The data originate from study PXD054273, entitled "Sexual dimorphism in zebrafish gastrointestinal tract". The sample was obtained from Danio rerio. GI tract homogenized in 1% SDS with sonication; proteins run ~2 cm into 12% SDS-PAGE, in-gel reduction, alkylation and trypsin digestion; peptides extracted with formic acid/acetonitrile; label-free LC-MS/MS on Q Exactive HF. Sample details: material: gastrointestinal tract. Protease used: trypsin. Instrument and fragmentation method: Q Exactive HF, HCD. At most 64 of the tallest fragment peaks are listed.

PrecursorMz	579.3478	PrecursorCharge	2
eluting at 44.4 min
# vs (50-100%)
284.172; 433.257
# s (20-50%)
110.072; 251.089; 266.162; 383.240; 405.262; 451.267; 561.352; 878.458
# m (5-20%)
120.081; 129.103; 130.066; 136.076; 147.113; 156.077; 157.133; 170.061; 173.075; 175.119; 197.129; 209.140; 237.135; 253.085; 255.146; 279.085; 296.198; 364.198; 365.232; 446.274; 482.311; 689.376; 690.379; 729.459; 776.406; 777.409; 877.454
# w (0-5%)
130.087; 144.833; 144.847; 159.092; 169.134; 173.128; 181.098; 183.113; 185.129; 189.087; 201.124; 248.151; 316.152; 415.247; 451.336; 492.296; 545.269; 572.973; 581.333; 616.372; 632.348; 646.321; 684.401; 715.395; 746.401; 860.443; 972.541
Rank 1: LSDIIEAIKR (fairly high, 90%)
Modifications: none
Chemical formula: C51H92N14O16
Theoretical neutral mass: 1156.6816 Da
Backbone bonds with an ion: 5 of 9
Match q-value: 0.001
Source protein: Sorting nexin-5 (si:dkey-28n18.9, A0A8M9QGA7)
Order not shown by the fragments: L1-S2, E6-K9
What each peak is: 175.119 (y1), 616.372 (y5), 729.459 (y6), 365.232 (y6++), 201.124 (b2), 316.152 (b3), 492.296 (b9++), 183.113 (b2-H2O), 173.128 (a2)